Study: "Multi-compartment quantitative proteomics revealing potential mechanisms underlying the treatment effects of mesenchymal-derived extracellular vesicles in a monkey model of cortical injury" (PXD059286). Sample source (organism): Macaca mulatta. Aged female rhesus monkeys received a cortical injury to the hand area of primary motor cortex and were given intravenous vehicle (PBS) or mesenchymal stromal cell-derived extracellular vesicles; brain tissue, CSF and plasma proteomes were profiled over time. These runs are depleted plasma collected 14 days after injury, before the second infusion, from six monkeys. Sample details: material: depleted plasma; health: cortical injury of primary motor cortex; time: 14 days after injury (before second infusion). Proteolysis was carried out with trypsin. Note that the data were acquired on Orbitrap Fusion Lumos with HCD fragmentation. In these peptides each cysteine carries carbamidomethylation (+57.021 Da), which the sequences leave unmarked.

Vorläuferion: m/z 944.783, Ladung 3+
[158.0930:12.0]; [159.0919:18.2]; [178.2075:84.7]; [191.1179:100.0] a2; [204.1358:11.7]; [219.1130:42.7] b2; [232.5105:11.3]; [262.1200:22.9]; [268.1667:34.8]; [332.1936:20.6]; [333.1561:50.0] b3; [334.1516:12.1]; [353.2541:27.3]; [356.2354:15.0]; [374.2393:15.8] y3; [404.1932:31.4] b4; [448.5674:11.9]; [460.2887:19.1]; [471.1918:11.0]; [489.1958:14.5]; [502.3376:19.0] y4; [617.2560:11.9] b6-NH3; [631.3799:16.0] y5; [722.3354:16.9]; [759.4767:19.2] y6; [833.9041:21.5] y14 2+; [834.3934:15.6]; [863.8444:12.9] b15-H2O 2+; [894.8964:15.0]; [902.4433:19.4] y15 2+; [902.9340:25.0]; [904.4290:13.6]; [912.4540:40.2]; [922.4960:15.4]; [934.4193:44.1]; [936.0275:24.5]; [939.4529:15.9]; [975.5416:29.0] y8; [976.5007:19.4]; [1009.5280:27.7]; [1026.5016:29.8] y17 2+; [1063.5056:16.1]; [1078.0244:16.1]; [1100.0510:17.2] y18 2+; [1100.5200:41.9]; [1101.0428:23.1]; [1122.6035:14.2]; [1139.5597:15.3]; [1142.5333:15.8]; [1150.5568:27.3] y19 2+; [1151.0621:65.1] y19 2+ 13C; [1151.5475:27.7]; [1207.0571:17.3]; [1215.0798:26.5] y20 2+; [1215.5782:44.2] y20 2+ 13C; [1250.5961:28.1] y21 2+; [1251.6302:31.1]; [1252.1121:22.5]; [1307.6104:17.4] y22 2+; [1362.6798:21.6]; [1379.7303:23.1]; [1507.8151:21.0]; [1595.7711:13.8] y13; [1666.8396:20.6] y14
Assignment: AFNAETFTFHADMCTLSEKEKQVK (prob. 99%)
PTMs: only the fixed ones | Molecular formula: C124H190N32O40S2 | Monoisotopic mass: 2831.3259 Da | Bond coverage: 14 of 23 | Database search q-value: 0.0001